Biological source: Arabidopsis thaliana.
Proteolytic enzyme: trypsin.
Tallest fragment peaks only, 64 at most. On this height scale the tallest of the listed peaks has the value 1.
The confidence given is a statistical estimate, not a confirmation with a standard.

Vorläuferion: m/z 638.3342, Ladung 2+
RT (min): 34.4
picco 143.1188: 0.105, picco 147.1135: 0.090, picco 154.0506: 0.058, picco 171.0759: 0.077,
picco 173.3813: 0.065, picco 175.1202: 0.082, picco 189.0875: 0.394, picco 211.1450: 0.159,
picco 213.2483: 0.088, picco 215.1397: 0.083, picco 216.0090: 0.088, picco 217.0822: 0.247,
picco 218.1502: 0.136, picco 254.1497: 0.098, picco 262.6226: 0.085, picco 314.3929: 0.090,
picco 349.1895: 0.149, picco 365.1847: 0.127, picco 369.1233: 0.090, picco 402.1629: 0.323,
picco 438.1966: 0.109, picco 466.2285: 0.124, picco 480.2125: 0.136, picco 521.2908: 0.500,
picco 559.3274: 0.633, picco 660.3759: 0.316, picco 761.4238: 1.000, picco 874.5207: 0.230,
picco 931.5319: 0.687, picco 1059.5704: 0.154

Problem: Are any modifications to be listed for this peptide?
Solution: No, none to report.

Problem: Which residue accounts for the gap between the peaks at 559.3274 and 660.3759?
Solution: Here the gap is 101.0485, a match for threonine (T) with its residue mass of 101.0477.

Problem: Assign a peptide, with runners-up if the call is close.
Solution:
  SEQGITTPLMAK (near certain, 99%)

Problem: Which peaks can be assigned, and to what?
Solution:
ion	m/z
y7	761.42
y9	931.53
y5	559.33
y10-H2O²⁺	521.29
a2	189.09
b4	402.16
y6	660.38
b2	217.08
PL internal	211.15
y3	349.19
y2	218.15
y1	147.11
IT internal	215.14